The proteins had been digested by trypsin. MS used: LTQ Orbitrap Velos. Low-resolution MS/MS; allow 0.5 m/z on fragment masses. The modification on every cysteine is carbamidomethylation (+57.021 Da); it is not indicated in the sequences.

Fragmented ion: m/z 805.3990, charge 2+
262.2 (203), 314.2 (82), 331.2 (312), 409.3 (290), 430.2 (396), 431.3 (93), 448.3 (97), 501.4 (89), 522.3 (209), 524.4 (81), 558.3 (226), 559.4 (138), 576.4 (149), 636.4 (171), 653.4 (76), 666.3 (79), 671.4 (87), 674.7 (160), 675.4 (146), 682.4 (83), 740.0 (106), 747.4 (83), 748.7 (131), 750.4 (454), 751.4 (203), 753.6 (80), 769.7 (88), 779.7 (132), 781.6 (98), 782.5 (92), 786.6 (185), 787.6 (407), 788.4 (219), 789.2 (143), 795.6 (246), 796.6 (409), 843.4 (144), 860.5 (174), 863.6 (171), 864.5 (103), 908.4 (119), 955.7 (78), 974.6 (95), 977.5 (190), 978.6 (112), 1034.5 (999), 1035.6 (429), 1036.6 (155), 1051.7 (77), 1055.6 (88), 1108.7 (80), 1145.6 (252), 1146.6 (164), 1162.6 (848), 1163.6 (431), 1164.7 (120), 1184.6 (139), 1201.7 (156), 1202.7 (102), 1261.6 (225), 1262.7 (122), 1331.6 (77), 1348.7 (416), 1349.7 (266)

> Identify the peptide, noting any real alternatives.
NFSVQGNINNLFDK
Chance of being right: 99%
Lower-ranked matches: n/a

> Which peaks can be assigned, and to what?
y9 = 1034.5; y10 = 1162.6; y6 = 750.4; y10 isotope = 1163.6; y9 isotope = 1035.6; y12 = 1348.7; prec-H2O++ = 796.6; b4-H2O = 430.2; b3-H2O = 331.2; y3 = 409.3; y12 isotope = 1349.7; y10-NH3 = 1145.6; b5-H2O = 558.3; y11 = 1261.6; y4 = 522.3; y2 or b2 = 262.2; y6 isotope = 751.4; y8 = 977.5; b8 = 860.5; y5 = 636.4; y7 = 863.6; y10-NH3 isotope = 1146.6; b11 = 1201.7; b5 = 576.4; b8-NH3 = 843.4; b11-NH3 = 1184.6; y13++ = 748.7; y11 isotope = 1262.7; y8 isotope = 978.6; y7 isotope = 864.5; b11 isotope = 1202.7; b4 = 448.3; b9 = 974.6; b7 = 747.4

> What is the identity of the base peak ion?
The m/z 1034.5 peak is y9, meaning the last 9 residues (GNINNLFDK), charge 1+.

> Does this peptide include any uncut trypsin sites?
The peptide contains none.